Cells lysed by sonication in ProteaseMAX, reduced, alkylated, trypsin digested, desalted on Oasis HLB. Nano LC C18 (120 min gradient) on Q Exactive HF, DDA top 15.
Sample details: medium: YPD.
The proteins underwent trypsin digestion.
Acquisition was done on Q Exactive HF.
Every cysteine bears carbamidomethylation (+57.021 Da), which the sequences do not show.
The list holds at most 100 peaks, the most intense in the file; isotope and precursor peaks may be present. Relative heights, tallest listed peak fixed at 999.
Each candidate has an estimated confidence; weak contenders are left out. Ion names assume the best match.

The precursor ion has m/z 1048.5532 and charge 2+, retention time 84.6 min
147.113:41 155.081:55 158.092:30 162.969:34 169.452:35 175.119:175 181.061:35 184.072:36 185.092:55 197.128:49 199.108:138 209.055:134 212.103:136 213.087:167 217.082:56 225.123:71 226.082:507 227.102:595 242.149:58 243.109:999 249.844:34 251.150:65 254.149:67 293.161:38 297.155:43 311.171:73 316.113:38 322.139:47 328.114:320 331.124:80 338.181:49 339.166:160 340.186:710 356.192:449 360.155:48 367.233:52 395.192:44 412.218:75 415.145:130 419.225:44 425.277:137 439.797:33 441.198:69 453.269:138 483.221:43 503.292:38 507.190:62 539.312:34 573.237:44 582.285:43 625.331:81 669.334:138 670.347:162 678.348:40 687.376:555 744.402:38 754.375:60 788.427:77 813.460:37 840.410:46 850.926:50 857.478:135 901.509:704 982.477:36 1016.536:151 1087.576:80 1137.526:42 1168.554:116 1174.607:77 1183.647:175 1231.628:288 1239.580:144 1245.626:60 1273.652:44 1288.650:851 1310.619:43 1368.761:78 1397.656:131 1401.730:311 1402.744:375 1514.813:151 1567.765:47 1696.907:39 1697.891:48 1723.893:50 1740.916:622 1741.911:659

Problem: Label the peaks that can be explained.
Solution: y1 +R (175.119) | y4 +NLT (503.292) | y6 +PS (687.376) | y7 +T (788.427) | y8 +L (901.509) | y9 +D (1016.536) | y10 +A (1087.576) | y11 +S (1174.607) | y12 +G (1231.628) | y13 +G (1288.650) | y14 +I (1401.730) | y15 +L (1514.813) | y17 +PE (1740.916) | b2 +NQ (243.109) | b3 +L (356.192) | b5 +PE (582.285) | y1-NH3 (158.092) | y6-NH3 (670.347) | y17-NH3 (1723.893) | b2-NH3 (226.082) | b3-H2O (338.181) | b3-NH3 (339.166) | b6-NH3 (678.348) | int PS (185.092) | int TP (199.108) | int PE (227.102) | int QL (242.149) | int GSAD (331.124) | int LPE (340.186) | int PSNL (412.218) | int LPEL (453.269) | y14 iso1 (1402.744) | y17 iso1 (1741.911)

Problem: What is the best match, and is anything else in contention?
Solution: NQLPELIGGSADLTPSNLTR
Estimated probability: 99%
Runners-up: nothing close

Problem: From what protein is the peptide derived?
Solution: Transketolase 1 (TKL1, P23254), residues 371 to 390.

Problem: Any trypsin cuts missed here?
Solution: Count: 0.